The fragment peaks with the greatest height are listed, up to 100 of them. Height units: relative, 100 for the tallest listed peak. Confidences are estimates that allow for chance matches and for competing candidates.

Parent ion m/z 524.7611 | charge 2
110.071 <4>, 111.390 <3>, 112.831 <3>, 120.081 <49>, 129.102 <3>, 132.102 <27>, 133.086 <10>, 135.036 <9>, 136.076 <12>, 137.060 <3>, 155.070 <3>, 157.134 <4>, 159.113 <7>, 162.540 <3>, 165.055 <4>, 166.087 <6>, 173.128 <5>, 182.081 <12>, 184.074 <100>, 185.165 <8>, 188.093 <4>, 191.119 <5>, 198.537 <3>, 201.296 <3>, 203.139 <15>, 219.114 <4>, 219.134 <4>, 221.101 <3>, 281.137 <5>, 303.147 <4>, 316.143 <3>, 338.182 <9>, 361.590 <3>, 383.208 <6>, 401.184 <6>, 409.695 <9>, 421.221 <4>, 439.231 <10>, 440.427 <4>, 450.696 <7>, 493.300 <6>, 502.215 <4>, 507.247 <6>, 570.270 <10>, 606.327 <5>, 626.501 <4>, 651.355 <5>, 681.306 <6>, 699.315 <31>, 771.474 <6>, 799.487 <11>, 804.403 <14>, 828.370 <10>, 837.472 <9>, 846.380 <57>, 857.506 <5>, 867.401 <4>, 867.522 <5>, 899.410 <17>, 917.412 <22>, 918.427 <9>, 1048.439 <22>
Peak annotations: 846.38 = b7; 120.08 = immonium F; 699.32 = b6; 132.10 = y1; 917.41 = b8; 899.41 = b8-H2O; 203.14 = y2; 828.37 = b7-H2O; 570.27 = b5; 439.23 = b4; 338.18 = b3; 681.31 = b6-H2O; 191.12 = FA-CO internal; 173.13 = a2; 110.07 = immonium H; 219.11 = FA internal; 421.22 = b4-H2O
Assignment: SLHTMEFAL
Match probability: 99%
Modified residues: none | Chemical formula: C47H73N11O14S | Monoisotopic mass: 1047.5059 Da | Error: +1.6 ppm | Explained intensity: 44% | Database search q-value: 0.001 | Taxon: Homo sapiens | Precursor neutral mass: 1047.508 Da | Order taken from the database: S1-H3

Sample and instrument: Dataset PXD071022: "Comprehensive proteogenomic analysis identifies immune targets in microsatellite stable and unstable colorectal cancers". The sample is from Homo sapiens. The peptides under study were measured in the absence of a protease digestion step. Instrument of acquisition: Orbitrap Ascend.